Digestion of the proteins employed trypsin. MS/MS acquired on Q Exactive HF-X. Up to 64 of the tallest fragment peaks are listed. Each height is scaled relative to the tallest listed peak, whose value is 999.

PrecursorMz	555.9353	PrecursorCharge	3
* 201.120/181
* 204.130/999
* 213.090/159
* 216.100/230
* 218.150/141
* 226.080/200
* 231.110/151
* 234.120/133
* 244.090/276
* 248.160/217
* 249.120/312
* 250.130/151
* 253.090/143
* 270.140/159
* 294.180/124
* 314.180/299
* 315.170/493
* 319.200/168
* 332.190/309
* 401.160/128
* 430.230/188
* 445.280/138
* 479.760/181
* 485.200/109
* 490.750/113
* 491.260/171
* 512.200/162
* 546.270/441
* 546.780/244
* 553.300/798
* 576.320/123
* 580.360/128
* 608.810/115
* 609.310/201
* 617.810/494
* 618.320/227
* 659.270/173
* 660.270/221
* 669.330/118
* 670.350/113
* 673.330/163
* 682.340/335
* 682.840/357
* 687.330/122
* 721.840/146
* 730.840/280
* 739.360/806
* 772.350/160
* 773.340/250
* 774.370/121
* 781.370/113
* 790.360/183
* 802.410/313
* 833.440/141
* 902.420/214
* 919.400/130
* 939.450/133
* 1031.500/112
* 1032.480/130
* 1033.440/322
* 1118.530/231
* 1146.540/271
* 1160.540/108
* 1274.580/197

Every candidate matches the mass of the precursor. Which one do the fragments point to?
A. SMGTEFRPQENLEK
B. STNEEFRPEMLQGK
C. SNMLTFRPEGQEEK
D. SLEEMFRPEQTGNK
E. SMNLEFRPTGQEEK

B

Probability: 0.99
Assigned peaks: 332.19 y3 | 445.28 y4 | 576.32 y5 | 802.41 y7 | 479.76 y8^2 | 553.30 y9^2 | 617.81 y10^2 | 682.34 y11^2 | 739.36 y12^2 | 314.18 y3-H2O | 315.17 y3-NH3 | 608.81 y10-H2O^2 | 609.31 y10-NH3^2 | 673.33 y11-H2O^2 | 730.84 y12-NH3^2 | 781.37 y13-NH3^2 | 682.84 y11^2 M+1